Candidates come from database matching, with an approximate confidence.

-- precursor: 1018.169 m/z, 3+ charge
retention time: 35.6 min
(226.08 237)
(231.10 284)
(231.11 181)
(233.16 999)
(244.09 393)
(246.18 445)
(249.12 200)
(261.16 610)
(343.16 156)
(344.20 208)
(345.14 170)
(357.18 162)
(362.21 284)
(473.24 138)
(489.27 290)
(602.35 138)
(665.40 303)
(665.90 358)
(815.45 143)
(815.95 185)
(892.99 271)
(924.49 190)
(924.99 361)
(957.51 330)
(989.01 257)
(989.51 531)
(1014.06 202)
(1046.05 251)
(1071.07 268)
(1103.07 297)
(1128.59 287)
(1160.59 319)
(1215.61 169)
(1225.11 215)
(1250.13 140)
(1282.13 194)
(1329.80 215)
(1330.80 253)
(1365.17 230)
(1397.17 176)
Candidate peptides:
#1 IFTENEDNLEAM[+15.9949]NADVRPYVLINEVK, probability 0.90
Modified residues: oxidation on M12 | Calculated monoisotopic mass: 3051.4859 Da | Intensity explained: 59% | Bond coverage: 9 of 25 | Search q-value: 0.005 | Cleavage: one end was not made by the enzyme
Labelled peaks:
- a2, 233.16
- y2, 246.18
- b2, 261.16
- int DNL, 343.16
- b3-H2O, 344.20
- int TEN, 345.14
- int NLE, 357.18
- b3, 362.21
- b4-H2O, 473.24
- y4, 489.27
- y5, 602.35
- y11 2+, 665.40
- y11 2+ iso1, 665.90
- y14 2+, 815.45
- y14 2+ iso1, 815.95
- y16 2+, 924.49
- y16 2+ iso1, 924.99
- y17 2+, 989.01
- y17 2+ iso1, 989.51
- y21-H2O 2+, 1215.61
- y11, 1329.80
- y11 iso1, 1330.80

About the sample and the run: Digestion: trypsin. How were the spectra acquired? On Q Exactive, using HCD.